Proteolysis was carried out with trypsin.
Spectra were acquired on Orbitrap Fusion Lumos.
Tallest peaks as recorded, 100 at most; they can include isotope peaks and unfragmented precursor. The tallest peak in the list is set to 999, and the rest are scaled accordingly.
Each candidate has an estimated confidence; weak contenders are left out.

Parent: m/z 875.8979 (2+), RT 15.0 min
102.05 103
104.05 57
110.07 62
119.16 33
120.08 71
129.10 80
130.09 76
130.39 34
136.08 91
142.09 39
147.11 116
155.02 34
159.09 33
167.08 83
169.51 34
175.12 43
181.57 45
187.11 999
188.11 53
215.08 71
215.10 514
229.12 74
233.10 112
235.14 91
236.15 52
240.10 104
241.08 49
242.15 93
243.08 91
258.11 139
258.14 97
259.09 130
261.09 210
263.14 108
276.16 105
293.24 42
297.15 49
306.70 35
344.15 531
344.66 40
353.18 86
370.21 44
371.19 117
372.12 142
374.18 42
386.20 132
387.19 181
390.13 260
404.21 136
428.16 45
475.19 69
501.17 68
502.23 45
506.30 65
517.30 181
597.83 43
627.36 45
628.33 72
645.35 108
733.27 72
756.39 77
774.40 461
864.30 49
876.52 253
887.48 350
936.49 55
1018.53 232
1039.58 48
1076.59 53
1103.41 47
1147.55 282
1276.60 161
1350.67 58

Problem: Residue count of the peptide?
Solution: Residue count: 14.

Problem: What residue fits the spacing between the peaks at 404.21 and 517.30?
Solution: gap=113.09; residue=leucine or isoleucine (L/I); residue mass=113.08

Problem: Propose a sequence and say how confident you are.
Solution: DVEMEEMIEQLQEK
ID confidence: high, 99%

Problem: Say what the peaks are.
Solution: 102.05 E immonium, 104.05 M immonium, 129.10 y1-H2O, 130.09 y1-NH3, 147.11 y1, 187.11 a2, 188.11 a2 M+1, 215.10 b2, 229.12 internal VE, 233.10 internal EM-CO, 240.10 internal EQ-H2O, 241.08 internal EE-H2O, 242.15 internal QL, 243.08 internal EM-H2O, 258.11 internal EQ, 258.14 y2-H2O, 259.09 internal EE, 261.09 internal EM, 276.16 y2, 344.15 b3, 353.18 internal IEQ-H2O, 370.21 internal QLQ, 371.19 internal IEQ, 372.12 internal EME-H2O, 386.20 y3-H2O, 387.19 y3-NH3, 390.13 internal EME, 404.21 y3, 475.19 b4, 502.23 internal MIEQ, 517.30 y4, 628.33 y5-NH3, 645.35 y5, 733.27 b6, 756.39 y6-H2O, 774.40 y6, 887.48 y7, 1276.60 y10

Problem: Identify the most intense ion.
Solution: The peak at m/z 187.11 is assigned to a2, which represents the first 2 residues (DV), charge 1+, minus CO.

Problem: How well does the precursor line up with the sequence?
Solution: Error in ppm: +0.7 (calculated m/z 875.8973).

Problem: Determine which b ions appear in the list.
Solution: b2, b3, b4 and b6.